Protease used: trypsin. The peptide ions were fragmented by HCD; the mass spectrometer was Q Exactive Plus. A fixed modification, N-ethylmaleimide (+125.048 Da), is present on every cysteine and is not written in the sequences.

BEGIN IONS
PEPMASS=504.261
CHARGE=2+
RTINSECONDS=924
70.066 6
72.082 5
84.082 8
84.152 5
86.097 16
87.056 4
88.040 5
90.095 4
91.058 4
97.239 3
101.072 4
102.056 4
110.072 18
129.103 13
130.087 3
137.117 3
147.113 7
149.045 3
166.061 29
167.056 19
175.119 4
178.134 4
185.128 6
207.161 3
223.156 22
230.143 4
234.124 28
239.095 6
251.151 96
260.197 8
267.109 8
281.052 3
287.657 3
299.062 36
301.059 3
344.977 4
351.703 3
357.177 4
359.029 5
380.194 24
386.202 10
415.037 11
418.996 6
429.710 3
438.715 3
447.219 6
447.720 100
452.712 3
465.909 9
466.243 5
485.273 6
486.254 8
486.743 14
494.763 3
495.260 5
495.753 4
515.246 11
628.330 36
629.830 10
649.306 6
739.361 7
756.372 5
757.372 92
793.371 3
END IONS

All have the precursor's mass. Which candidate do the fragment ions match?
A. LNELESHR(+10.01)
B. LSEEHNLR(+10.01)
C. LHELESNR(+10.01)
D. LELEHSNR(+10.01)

C, namely LHELESNR(+10.01). Count the b and y ions that match: 3 for A, 2 for B, 8 for C and 3 for D.

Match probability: 0.99
Fragment ions: 185.128: y1 +R(+10.01); 386.202: y3 +SN; 515.246: y4 +E; 628.330: y5 +L; 757.372: y6 +E; 447.720: y7^2 +H; 251.151: b2 +LH; 380.194: b3 +E; 739.361: y6-H2O; 438.715: y7-H2O^2; 223.156: a2; 495.260: precursor-H2O^2; 495.753: precursor-NH3^2; 267.109: internal HE; 86.097: imm L/I; 87.056: imm N; 102.056: imm E; 110.072: imm H